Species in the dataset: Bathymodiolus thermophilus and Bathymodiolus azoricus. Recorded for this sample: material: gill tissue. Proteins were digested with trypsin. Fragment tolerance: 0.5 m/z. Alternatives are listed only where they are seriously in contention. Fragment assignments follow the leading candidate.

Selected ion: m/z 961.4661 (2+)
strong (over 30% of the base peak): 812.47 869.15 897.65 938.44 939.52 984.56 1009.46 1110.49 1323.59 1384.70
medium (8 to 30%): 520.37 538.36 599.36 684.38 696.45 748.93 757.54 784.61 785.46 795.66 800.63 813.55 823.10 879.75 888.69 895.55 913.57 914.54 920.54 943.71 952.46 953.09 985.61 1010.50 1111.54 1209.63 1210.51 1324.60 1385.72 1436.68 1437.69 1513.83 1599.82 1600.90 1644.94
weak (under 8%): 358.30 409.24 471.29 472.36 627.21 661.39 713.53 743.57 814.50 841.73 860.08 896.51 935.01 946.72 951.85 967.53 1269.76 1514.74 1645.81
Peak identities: 409.24 y3, 538.36 y4, 938.44 y8, 1009.46 y9, 1110.49 y10, 1209.63 y11, 1323.59 y12, 1436.68 y13, 1599.82 y14, 800.63 y14^2, 869.15 y15^2, 897.65 y16^2, 599.36 b5, 713.53 b6, 812.47 b7, 913.57 b8, 984.56 b9, 1269.76 b12, 1384.70 b13, 1513.83 b14, 757.54 b14^2, 1644.94 b15, 823.10 b15^2, 860.08 y15-18^2, 696.45 b6-17, 895.55 b8-18, 967.53 b9-17, 888.69 b16^2 or y16-18^2, 952.46 p-18^2, 813.55 b7 isotope, 914.54 b8 isotope, 939.52 y8 isotope, 985.61 b9 isotope, 1010.50 y9 isotope, 1111.54 y10 isotope, 1210.51 y11 isotope, 1324.60 y12 isotope, 1385.72 b13 isotope, 1437.69 y13 isotope, 1514.74 b14 isotope, 1600.90 y14 isotope, 1645.81 b15 isotope
Peptide: KGHYLNVTAPTSDEMMK
Confidence in the match: 0.90
Other contenders: n/a
Calculated monoisotopic mass: 1920.9074 Da
Cleavages seen: 13 of 16
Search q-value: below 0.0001
Observed mass: 1920.918 Da
Residues the ladder does not order: P10-S12, M16-K17